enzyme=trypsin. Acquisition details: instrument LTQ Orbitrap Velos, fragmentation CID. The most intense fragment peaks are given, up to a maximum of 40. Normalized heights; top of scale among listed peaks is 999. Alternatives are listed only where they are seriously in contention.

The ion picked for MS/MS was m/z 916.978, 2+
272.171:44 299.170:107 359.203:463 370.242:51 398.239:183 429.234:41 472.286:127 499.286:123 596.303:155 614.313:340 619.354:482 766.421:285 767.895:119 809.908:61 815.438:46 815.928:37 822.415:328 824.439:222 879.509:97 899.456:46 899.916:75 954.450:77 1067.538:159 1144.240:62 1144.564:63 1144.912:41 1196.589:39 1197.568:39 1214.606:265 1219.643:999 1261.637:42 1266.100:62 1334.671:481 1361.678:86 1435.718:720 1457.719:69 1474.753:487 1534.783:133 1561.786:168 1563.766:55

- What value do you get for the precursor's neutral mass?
  Neutral mass: 1831.941 Da; formula: (m/z − 1.00728) × 2.

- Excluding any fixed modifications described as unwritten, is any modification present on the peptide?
  No modification to report.

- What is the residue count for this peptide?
  16 residues long.

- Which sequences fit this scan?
  #1 GQLVTDPNELFFLSPR: confident

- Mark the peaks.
  y(2) 272.171
b(3) 299.170
y(3) 359.203
a(4) 370.242
b(4) 398.239
internal LVTD 429.234
y(4) 472.286
b(5) 499.286
b(6)-H2O 596.303
b(6) 614.313
y(5) 619.354
y(6) 766.421
y(13)++ 767.895
y(14)-H2O++ 815.438
y(14)-NH3++ 815.928
y(14)++ 824.439
y(7) 879.509
b(9) 954.450
b(10) 1067.538
b(11)-H2O 1196.589
b(11)-NH3 1197.568
b(11) 1214.606
y(10) 1219.643
y(11) 1334.671
b(12) 1361.678
y(12) 1435.718
b(13)-NH3 1457.719
b(13) 1474.753
y(13) 1534.783
b(14) 1561.786

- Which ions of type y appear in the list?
  y2, y3, y4, y5, y6, y7, y10, y11, y12, y13 and y14.